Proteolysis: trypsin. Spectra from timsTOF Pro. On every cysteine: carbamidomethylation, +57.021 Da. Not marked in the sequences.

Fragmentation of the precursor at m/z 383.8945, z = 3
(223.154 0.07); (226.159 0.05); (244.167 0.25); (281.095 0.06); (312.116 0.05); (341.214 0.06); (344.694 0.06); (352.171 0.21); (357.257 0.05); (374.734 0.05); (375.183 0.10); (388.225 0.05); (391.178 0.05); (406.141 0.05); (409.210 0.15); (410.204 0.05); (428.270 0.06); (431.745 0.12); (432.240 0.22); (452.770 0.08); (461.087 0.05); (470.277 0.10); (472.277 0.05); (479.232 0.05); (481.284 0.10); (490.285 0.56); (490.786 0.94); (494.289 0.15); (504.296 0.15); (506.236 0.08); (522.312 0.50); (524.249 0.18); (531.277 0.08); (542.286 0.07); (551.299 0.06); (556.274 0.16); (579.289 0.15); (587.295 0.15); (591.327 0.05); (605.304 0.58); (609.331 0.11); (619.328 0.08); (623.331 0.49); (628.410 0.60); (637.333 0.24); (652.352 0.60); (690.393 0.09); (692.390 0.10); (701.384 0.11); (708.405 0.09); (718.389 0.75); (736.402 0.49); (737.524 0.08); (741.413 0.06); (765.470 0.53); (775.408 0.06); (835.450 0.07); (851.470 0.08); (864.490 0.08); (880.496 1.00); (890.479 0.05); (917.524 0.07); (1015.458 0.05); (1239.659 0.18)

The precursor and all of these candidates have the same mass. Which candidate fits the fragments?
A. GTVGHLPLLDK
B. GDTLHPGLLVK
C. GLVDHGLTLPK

Answer: C
Ion matches (b and y): 1 for A, 1 for B and 6 for C.

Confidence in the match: high
Marked peaks: y(2)+ at 244.167, y(3)+ at 357.257, y(8)-H2O++ at 431.745, y(8)-NH3++ at 432.240, y(9)-H2O++ at 481.284, y(9)++ at 490.285, a(6)+ at 551.299, b(6)+ at 579.289, y(6)+ at 628.410, y(7)+ at 765.470, b(8)-H2O+ at 775.408, y(8)+ at 880.496